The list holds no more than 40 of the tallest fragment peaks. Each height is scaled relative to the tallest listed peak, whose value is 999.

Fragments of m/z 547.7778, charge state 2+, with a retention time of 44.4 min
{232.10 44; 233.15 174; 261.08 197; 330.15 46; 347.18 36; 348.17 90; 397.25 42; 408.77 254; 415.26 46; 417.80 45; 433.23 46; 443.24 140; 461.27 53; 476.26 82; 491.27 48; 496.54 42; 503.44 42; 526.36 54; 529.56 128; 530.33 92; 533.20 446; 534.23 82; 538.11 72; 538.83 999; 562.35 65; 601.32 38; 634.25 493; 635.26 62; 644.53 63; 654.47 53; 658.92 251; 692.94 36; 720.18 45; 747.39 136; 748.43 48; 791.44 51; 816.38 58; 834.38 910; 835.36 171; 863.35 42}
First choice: LFSLTGEDGR
How sure: confident
Alternative assignments: none
PTMs: none
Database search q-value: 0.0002
Stretches of unproven order: G9-R10
Interpreted peaks: 232.10 -> y2, 233.15 -> a2, 261.08 -> b2, 347.18 -> y3, 348.17 -> b3, 408.77 -> y8-H2O(2+), 417.80 -> y8(2+), 433.23 -> a4, 443.24 -> b4-H2O, 461.27 -> b4, 476.26 -> y4, 491.27 -> y9(2+), 533.20 -> y5, 534.23 -> y5+i, 538.83 -> precursor-H2O(2+), 562.35 -> b5, 601.32 -> b6-H2O, 634.25 -> y6, 635.26 -> y6+i, 747.39 -> y7, 816.38 -> y8-H2O, 834.38 -> y8, 835.36 -> y8+i, 863.35 -> b8

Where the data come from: Sample details: run type: fraction series; organism: Methanosaeta and Candidatus Velamenicoccus archaeovorus (enrichment culture); material: cells; medium: methanogenic medium with limonene as carbon source; extract: 10 000 S pellet (10kS cells); fraction: gel slice 02. Digestion: trypsin. Fragmentation was carried out by CID, with LTQ Orbitrap Velos as the instrument. Fragment masses are of low resolution, good to about 0.5 m/z.